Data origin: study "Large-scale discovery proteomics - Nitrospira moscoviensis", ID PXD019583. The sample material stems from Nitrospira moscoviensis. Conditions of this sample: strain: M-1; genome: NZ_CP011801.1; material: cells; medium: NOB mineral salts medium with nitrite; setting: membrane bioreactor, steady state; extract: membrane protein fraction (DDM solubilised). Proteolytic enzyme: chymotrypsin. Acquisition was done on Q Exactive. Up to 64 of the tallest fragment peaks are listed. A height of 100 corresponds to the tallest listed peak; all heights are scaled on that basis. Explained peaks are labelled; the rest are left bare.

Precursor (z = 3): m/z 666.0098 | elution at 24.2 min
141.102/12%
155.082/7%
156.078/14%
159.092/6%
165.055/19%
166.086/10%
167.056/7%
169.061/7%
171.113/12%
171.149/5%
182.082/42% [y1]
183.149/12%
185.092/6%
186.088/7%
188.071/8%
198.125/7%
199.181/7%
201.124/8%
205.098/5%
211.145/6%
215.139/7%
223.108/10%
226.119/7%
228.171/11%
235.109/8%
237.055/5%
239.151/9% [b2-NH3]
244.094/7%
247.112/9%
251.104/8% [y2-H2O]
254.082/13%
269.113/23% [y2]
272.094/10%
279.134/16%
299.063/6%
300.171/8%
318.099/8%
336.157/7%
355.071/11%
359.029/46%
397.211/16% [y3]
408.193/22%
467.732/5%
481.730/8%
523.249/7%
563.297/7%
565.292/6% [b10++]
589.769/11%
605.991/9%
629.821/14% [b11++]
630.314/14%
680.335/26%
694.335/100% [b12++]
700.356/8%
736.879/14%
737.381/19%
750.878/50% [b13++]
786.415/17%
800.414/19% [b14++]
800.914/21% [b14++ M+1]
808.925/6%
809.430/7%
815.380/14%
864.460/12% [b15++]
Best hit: VREGREAPSFEEIVKSY
Probability correct: 90%
Formula: C88H138N24O29
Calculated monoisotopic mass: 1995.0062 Da
Precursor mass error: +0.7 ppm
Matched intensity: 37%
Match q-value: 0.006
Observed mass: 1995.008 Da